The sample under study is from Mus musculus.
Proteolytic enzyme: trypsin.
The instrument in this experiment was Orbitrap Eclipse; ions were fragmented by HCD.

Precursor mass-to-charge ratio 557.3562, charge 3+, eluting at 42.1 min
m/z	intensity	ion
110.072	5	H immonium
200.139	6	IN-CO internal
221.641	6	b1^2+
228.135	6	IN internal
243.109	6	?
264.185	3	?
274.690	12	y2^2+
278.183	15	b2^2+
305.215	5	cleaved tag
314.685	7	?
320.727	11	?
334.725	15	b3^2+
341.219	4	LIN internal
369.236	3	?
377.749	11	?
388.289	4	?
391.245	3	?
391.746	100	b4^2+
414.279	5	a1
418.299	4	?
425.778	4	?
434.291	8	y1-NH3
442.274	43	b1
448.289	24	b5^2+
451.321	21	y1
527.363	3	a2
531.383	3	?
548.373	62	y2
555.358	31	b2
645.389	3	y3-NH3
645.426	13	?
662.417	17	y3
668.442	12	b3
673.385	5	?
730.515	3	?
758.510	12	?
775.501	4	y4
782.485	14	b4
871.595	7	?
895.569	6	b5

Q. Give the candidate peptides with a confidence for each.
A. [TMTpro]-HLINLLNPK[TMTpro]
Est. probability: 90%
Other candidates: none in contention

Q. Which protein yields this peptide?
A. Phospholipase A-2-activating protein (Plaa, P27612), residues 641 to 649.